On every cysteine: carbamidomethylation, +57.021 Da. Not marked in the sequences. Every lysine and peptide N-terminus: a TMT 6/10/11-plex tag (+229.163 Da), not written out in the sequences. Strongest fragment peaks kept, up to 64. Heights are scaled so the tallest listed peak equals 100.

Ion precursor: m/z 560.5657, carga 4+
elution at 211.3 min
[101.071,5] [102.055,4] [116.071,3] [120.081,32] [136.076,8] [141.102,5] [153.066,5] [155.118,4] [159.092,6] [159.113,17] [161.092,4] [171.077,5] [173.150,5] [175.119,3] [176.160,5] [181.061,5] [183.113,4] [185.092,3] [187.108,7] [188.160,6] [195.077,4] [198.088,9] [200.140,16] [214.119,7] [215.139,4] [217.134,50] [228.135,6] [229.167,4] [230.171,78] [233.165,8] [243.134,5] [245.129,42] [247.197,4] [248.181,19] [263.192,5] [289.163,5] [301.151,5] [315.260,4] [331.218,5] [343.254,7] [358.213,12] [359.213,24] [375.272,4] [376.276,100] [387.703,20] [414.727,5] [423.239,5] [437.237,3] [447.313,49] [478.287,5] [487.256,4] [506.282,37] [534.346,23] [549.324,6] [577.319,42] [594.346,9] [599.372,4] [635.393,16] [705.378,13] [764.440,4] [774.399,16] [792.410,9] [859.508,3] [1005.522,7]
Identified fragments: 101.071: Q immonium, 102.055: E immonium, 120.081: F immonium, 159.113: int SV-CO, 187.108: int SV, 200.140: int NI-CO, 214.119: int VN, 215.139: int LE-CO, 217.134: int PF-CO, 228.135: int NI, 230.171: tag ion, 243.134: int LE, 245.129: int PF, 301.151: int SVN, 331.218: a1, 358.213: int IPF, 359.213: b1, 376.276: y1, 447.313: y2, 478.287: a2, 487.256: int PFLE, 506.282: b2, 534.346: y3, 549.324: a3, 577.319: b3, 635.393: y4, 705.378: b4, 764.440: y5, 774.399: b5-H2O, 792.410: b5, 859.508: y6-H2O, 1005.522: b7
Leading candidate: EFAQSVNIPFLETSAK, probability 99%
Elemental formula: C97[13C]8H165N21[15N]2O30
Monoisotopic mass: 2238.2302 Da
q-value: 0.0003
Observed mass: 2238.234 Da
Order not fixed by the main ion series: V6-N7, I8-L11

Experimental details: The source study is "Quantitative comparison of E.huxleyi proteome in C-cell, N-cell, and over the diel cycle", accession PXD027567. The sample comes from Emiliania huxleyi. Digestion: trypsin. How were the spectra acquired? On Q Exactive HF, using HCD.